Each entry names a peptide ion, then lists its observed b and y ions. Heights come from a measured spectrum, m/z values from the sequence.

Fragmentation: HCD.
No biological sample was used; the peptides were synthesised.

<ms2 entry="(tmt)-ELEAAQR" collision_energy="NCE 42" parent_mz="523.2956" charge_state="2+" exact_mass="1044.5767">
<peak_mz>175.119 601.339 672.377 445.252 359.213 743.414 687.378 472.297 574.294 303.178 374.215</peak_mz>
<rel_int>100 96 78 45 43 37 34 28 8 7 5</rel_int>
<ann>"y1" "b3" "b4" "y4" "b1" "b5" "y6" "b2" "y5" "y2" "y3"</ann>
</ms2>

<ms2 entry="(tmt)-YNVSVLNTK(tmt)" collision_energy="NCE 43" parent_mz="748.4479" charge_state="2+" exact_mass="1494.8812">
<peak_mz>507.276 693.377 393.234 376.276 606.345 591.366 477.323 704.450 792.445 890.551 905.529 803.519 1019.572 1103.662 989.619 1120.620</peak_mz>
<rel_int>100 76 63 50 47 36 35 35 31 24 20 11 9 6 5 2</rel_int>
<ann>"b2" "b4" "b1" "y1" "b3" "y3" "y2" "y4" "b5" "y6" "b6" "y5" "b7" "y8" "y7" "b8"</ann>
</ms2>

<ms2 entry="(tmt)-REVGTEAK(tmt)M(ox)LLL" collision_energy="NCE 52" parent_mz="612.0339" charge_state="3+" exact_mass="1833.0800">
<peak_mz>451.251 386.271 901.494 972.531 193.639 486.769 258.161 665.398 132.102 386.729 671.404 245.186 515.314 336.206 772.451 614.382 307.695</peak_mz>
<rel_int>100 69 68 52 51 48 41 39 24 23 23 20 18 17 16 14 9</rel_int>
<ann>"b6++" "b1" "b6" "b7" "b1++" "b7++" "b2++" "b8++" "y1" "b5++" "b4" "y2" "b2" "b4++" "b5" "b3" "b3++"</ann>
</ms2>

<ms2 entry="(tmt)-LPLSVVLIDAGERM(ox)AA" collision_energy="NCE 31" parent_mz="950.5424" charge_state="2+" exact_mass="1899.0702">
<peak_mz>343.254 721.330 1179.755 553.391 640.423 739.492 838.560 796.982 1557.830 464.229 951.644 440.307 779.419 836.357 949.441 1062.525 1064.728 1161.593 650.293 870.500 906.019 1347.694</peak_mz>
<rel_int>100 17 8 5 5 5 5 4 4 3 3 2 2 2 2 2 2 2 1 1 1 1</rel_int>
<ann>"b1" "y7" "b9" "b3" "b4" "b5" "b6" "b13++" "y15" "y4" "b7" "b2" "y15++" "y8" "y9" "y10" "b8" "y11" "y6" "b14++" "b15++" "y13"</ann>
</ms2>